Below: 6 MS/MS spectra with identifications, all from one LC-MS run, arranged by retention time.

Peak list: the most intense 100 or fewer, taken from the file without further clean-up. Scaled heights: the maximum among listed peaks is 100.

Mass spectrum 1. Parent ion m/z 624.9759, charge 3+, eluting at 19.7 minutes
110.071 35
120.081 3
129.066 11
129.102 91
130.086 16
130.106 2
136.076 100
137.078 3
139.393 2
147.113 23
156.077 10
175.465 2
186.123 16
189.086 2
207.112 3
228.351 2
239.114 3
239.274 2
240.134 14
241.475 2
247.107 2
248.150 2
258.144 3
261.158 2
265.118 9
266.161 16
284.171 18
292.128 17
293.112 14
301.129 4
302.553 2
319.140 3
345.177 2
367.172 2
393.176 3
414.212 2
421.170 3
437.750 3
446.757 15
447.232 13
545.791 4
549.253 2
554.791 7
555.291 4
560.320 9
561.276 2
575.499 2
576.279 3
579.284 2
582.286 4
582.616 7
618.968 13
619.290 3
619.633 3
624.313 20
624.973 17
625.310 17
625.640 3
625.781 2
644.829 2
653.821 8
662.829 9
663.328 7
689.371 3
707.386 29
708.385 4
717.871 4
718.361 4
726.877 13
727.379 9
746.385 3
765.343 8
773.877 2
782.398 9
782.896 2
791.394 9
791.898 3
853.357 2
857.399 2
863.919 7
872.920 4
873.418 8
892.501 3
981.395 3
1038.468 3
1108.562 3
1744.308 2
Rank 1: GAYEKTDTDGKFLYHK
How sure: 0.99
Labelled peaks: 147.113 = y1, 284.171 = y2, 447.232 = y3, 560.320 = y4, 707.386 = y5, 892.501 = y7, 446.757 = y7 2+, 1108.562 = y9, 554.791 = y9 2+, 662.829 = y11 2+, 726.877 = y12 2+, 791.394 = y13 2+, 872.920 = y14 2+, 582.286 = y14 3+, 129.066 = b2, 292.128 = b3, 421.170 = b4, 765.343 = b7, 129.102 = y1-H2O, 130.086 = y1-NH3, 266.161 = y2-H2O, 545.791 = y9-H2O 2+, 653.821 = y11-H2O 2+, 717.871 = y12-H2O 2+, 718.361 = y12-NH3 2+, 782.398 = y13-H2O 2+, 393.176 = a4, 618.968 = precursor-H2O 3+, 619.290 = precursor-NH3 3+, 624.973 = precursor 3+, 186.123 = int GK, 240.134 = int EK-H2O, 258.144 = int EK, 261.158 = int FL, 265.118 = int YE-CO, 293.112 = int YE, 301.129 = int YH, 345.177 = int KTD, 414.212 = int LYH, 110.071 = immonium H, 120.081 = immonium F, 136.076 = immonium Y, 130.106 = y1-H2O iso1, 137.078 = immonium Y iso1, 555.291 = y9 2+ iso1, 582.616 = y14 3+ iso1, 625.310 = precursor 3+ iso1, 625.640 = precursor 3+ iso2, 663.328 = y11 2+ iso1, 708.385 = y5 iso1, 727.379 = y12 2+ iso1, 782.896 = y13-H2O 2+ iso1, 791.898 = y13 2+ iso1, 873.418 = y14 2+ iso1

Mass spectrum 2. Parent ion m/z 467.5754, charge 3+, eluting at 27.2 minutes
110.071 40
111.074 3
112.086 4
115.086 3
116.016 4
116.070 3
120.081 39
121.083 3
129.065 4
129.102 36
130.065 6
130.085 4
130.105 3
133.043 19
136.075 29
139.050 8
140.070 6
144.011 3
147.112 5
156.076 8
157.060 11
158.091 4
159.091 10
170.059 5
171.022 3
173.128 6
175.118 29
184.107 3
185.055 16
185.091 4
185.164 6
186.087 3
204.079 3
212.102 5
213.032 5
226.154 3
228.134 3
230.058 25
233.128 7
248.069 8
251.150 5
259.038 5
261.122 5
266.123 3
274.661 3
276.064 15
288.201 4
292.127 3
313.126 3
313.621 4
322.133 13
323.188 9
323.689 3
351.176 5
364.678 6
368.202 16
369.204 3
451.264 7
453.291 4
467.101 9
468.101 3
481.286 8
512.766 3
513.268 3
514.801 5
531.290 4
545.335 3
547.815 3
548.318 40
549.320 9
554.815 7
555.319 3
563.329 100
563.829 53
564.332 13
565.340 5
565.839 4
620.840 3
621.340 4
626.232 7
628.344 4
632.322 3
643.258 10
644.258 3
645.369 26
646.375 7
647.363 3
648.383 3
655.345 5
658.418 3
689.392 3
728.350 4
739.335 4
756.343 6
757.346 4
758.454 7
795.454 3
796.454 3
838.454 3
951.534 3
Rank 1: C[Carbamidomethyl]DPNRLPPYLR
How sure: 0.99
Labelled peaks: 175.118 = y1, 288.201 = y2, 451.264 = y3, 548.318 = y4, 274.661 = y4 2+, 645.369 = y5, 323.188 = y5 2+, 758.454 = y6, 514.801 = y8 2+, 563.329 = y9 2+, 620.840 = y10 2+, 276.064 = b2, 643.258 = b5, 322.133 = b5 2+, 756.343 = b6, 158.091 = y1-NH3, 531.290 = y4-NH3, 628.344 = y5-NH3, 554.815 = y9-NH3 2+, 626.232 = b5-NH3, 313.126 = b5-H2O 2+, 313.621 = b5-NH3 2+, 133.043 = a1, 248.069 = a2, 728.350 = a6, 184.107 = int PN-CO, 212.102 = int PN, 233.128 = int PY-CO, 261.122 = int PY, 368.202 = int PNR, 481.286 = int PNRL, 112.086 = immonium R-NH3, 136.075 = immonium Y, 323.689 = y5 2+ iso1, 369.204 = int PNR iso1, 549.320 = y4 iso1, 555.319 = y9-NH3 2+ iso1, 563.829 = y9 2+ iso1, 564.332 = y9 2+ iso2, 621.340 = y10 2+ iso1, 644.258 = b5 iso1, 646.375 = y5 iso1, 757.346 = b6 iso1

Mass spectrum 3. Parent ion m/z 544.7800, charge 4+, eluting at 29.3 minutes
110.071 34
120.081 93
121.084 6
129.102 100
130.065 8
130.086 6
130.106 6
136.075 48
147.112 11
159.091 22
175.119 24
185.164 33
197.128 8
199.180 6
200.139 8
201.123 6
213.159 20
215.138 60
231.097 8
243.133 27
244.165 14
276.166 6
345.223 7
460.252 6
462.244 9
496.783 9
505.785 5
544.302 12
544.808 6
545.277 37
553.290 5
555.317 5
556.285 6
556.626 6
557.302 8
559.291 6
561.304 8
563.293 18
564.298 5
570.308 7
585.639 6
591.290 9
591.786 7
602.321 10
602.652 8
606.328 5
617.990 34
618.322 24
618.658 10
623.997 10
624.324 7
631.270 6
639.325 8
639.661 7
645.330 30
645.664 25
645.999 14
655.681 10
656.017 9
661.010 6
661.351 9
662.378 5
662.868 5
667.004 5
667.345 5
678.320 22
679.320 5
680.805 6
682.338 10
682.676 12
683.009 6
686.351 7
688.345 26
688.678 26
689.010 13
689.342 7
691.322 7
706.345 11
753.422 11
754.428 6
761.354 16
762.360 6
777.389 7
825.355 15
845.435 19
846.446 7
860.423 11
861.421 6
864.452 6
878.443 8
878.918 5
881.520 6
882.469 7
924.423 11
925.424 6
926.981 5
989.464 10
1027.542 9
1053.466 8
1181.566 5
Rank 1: LEEASRLPVKEVM[Oxidation]DTWTR
How sure: 0.99
Labelled peaks: 175.119 = y1, 276.166 = y2, 462.244 = y3, 563.293 = y4, 678.320 = y5, 825.355 = y6, 924.423 = y7, 1053.466 = y8, 1181.566 = y9, 591.290 = y9 2+, 602.321 = y15 3+, 645.330 = y16 3+, 688.345 = y17 3+, 243.133 = b2, 686.351 = b6, 761.354 = y6-CH4SO, 860.423 = y7-CH4SO, 989.464 = y8-CH4SO, 215.138 = a2, 159.091 = immonium W, 564.298 = y4 iso1, 591.786 = y9 2+ iso1, 602.652 = y15 3+ iso1, 645.664 = y16 3+ iso1, 645.999 = y16 3+ iso2, 679.320 = y5 iso1, 688.678 = y17 3+ iso1, 689.010 = y17 3+ iso2, 689.342 = y17 3+ iso3, 762.360 = y6-CH4SO iso1, 861.421 = y7-CH4SO iso1, 925.424 = y7 iso1

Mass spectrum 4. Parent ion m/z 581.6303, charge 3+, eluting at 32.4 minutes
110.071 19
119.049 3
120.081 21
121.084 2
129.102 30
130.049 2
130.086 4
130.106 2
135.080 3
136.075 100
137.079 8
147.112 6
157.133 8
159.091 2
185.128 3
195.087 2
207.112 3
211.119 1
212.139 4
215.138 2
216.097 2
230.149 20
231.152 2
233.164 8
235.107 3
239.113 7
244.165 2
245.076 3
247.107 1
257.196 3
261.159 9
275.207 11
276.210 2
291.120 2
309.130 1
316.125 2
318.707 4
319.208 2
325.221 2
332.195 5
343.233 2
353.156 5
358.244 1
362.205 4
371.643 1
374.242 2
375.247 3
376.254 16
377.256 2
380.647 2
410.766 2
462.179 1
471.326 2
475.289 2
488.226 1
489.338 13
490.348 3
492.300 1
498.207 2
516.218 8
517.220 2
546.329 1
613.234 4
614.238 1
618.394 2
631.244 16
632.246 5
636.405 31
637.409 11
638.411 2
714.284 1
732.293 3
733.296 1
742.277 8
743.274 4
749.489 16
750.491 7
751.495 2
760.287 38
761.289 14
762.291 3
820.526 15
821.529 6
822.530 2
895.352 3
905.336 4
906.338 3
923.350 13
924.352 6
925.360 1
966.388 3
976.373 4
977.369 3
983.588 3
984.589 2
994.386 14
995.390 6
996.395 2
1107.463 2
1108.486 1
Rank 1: HTNYDEYAIFLTKK
How sure: 0.99
Labelled peaks: 147.112 = y1, 275.207 = y2, 376.254 = y3, 489.338 = y4, 636.405 = y5, 318.707 = y5 2+, 749.489 = y6, 375.247 = y6 2+, 820.526 = y7, 410.766 = y7 2+, 983.588 = y8, 492.300 = y8 2+, 239.113 = b2, 353.156 = b3, 516.218 = b4, 631.244 = b5, 316.125 = b5 2+, 760.287 = b6, 380.647 = b6 2+, 923.350 = b7, 462.179 = b7 2+, 994.386 = b8, 1107.463 = b9, 129.102 = y1-H2O, 130.086 = y1-NH3, 257.196 = y2-H2O, 358.244 = y3-H2O, 471.326 = y4-H2O, 618.394 = y5-H2O, 498.207 = b4-H2O, 613.234 = b5-H2O, 742.277 = b6-H2O, 371.643 = b6-H2O 2+, 905.336 = b7-H2O, 976.373 = b8-H2O, 211.119 = a2, 488.226 = a4, 732.293 = a6, 895.352 = a7, 966.388 = a8, 157.133 = int AI-CO, 185.128 = int AI, 207.112 = int YA-CO, 212.139 = int TK-H2O, 215.138 = int LT, 216.097 = int TN, 230.149 = int TK, 233.164 = int IF-CO, 235.107 = int YA, 245.076 = int DE, 261.159 = int IF, 325.221 = int LTK-H2O, 332.195 = int AIF, 343.233 = int LTK, 362.205 = int FLT, 374.242 = int IFL, 475.289 = int IFLT, 110.071 = immonium H, 120.081 = immonium F, 136.075 = immonium Y, 121.084 = immonium F iso1, 130.106 = y1-H2O iso1, 137.079 = immonium Y iso1, 231.152 = int TK iso1, 276.210 = y2 iso1, 319.208 = y5 2+ iso1, 377.256 = y3 iso1, 517.220 = b4 iso1, 614.238 = b5-H2O iso1, 632.246 = b5 iso1, 637.409 = y5 iso1, 638.411 = y5 iso2, 733.296 = a6 iso1, 743.274 = b6-H2O iso1, 750.491 = y6 iso1, 751.495 = y6 iso2, 761.289 = b6 iso1, 762.291 = b6 iso2, 821.529 = y7 iso1, 822.530 = y7 iso2, 906.338 = b7-H2O iso1, 924.352 = b7 iso1, 925.360 = b7 iso2, 977.369 = b8-H2O iso1, 984.589 = y8 iso1, 995.390 = b8 iso1, 996.395 = b8 iso2

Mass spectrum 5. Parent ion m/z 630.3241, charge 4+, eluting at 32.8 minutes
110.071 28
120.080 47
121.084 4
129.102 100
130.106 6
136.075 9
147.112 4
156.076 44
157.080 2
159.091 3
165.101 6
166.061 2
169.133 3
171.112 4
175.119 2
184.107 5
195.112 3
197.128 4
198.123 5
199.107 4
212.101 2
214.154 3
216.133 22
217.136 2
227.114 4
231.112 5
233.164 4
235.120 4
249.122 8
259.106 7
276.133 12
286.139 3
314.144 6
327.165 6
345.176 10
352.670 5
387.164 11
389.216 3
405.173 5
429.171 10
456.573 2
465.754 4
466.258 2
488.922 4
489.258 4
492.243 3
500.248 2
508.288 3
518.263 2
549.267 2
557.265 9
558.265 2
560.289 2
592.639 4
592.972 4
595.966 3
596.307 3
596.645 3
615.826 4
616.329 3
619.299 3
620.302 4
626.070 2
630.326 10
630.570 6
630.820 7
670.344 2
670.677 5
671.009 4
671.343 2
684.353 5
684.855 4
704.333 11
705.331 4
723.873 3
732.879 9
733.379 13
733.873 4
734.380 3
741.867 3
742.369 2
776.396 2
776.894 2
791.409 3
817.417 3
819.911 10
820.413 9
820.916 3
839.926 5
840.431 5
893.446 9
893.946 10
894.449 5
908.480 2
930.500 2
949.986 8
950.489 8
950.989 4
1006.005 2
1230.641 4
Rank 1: SKEFQLFSSPHGKDLLFKDSAH
How sure: 0.99
Labelled peaks: 156.076 = y1, 227.114 = y2, 314.144 = y3, 429.171 = y4, 557.265 = y5, 704.333 = y6, 352.670 = y6 2+, 817.417 = y7, 930.500 = y8, 465.754 = y8 2+, 1230.641 = y11, 615.826 = y11 2+, 684.353 = y12 2+, 456.573 = y12 3+, 732.879 = y13 2+, 488.922 = y13 3+, 776.396 = y14 2+, 819.911 = y15 2+, 893.446 = y16 2+, 595.966 = y16 3+, 949.986 = y17 2+, 216.133 = b2, 345.176 = b3, 492.243 = b4, 620.302 = b5, 733.379 = b6, 723.873 = y13-H2O 2+, 198.123 = b2-H2O, 199.107 = b2-NH3, 327.165 = b3-H2O, 626.070 = precursor-NH3 4+, 235.120 = int PH, 276.133 = int FQ, 387.164 = int EFQ-H2O, 389.216 = int FQL, 405.173 = int EFQ, 110.071 = immonium H, 120.080 = immonium F, 121.084 = immonium F iso1, 157.080 = y1 iso1, 217.136 = b2 iso1, 466.258 = y8 2+ iso1, 489.258 = y13 3+ iso1, 558.265 = y5 iso1, 616.329 = y11 2+ iso1, 684.855 = y12 2+ iso1, 705.331 = y6 iso1, 734.380 = b6 iso1, 776.894 = y14 2+ iso1, 820.413 = y15 2+ iso1, 820.916 = y15 2+ iso2, 893.946 = y16 2+ iso1, 894.449 = y16 2+ iso2, 950.489 = y17 2+ iso1, 950.989 = y17 2+ iso2

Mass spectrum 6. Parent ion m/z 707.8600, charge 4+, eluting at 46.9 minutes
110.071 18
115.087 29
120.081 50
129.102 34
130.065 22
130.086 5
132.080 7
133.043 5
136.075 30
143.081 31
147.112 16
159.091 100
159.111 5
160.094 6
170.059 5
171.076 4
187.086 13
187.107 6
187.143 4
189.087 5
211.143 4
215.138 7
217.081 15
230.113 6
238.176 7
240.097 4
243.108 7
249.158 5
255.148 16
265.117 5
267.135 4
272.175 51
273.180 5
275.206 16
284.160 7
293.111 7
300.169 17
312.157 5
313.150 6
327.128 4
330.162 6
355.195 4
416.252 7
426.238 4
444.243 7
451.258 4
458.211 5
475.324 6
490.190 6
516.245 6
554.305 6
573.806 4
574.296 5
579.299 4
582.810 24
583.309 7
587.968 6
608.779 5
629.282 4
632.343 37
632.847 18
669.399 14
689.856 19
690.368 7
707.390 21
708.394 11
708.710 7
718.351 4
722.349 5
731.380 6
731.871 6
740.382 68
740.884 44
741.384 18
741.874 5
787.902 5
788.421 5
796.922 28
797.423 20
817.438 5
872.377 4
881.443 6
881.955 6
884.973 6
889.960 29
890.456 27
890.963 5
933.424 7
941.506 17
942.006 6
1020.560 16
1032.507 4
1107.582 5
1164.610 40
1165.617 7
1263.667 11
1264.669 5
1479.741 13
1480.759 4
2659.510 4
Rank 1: AASTLYEQSVWITDVGSGFFGHTVKK
How sure: 0.99
Labelled peaks: 147.112 = y1, 275.206 = y2, 475.324 = y4, 159.111 = y4 3+, 669.399 = y6, 1020.560 = y9, 1107.582 = y10, 554.305 = y10 2+, 1164.610 = y11, 582.810 = y11 2+, 1263.667 = y12, 632.343 = y12 2+, 689.856 = y13 2+, 1479.741 = y14, 740.382 = y14 2+, 796.922 = y15 2+, 889.960 = y16 2+, 143.081 = b2, 230.113 = b3, 444.243 = b5, 129.102 = y1-H2O, 130.086 = y1-NH3, 573.806 = y11-H2O 2+, 574.296 = y11-NH3 2+, 731.380 = y14-H2O 2+, 731.871 = y14-NH3 2+, 788.421 = y15-NH3 2+, 881.443 = y16-NH3 2+, 313.150 = b4-H2O, 426.238 = b5-H2O, 933.424 = b9-H2O, 1032.507 = b10-H2O, 115.087 = a2, 416.252 = a5, 171.076 = int ST-H2O, 187.107 = int SV, 187.143 = int TL-CO, 189.087 = int ST, 215.138 = int TL, 217.081 = int TD, 265.117 = int YE-CO, 272.175 = int WI-CO, 293.111 = int YE, 300.169 = int WI, 330.162 = int ITD, 516.245 = int WITD, 110.071 = immonium H, 120.081 = immonium F, 136.075 = immonium Y, 159.091 = immonium W, 160.094 = immonium W iso1, 273.180 = int WI-CO iso1, 583.309 = y11 2+ iso1, 632.847 = y12 2+ iso1, 740.884 = y14 2+ iso1, 741.384 = y14 2+ iso2, 797.423 = y15 2+ iso1, 890.456 = y16 2+ iso1, 890.963 = y16 2+ iso2, 1165.617 = y11 iso1, 1264.669 = y12 iso1

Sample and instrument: The biological material was derived from Homo sapiens. Recorded for this sample: material: urine; clinical group: healthy; extract: protein fraction (ultrafiltration retentate, digested); fraction: fraction 7-9; method: LC-MS/MS, Q Exactive. Note that fragmentation was by HCD.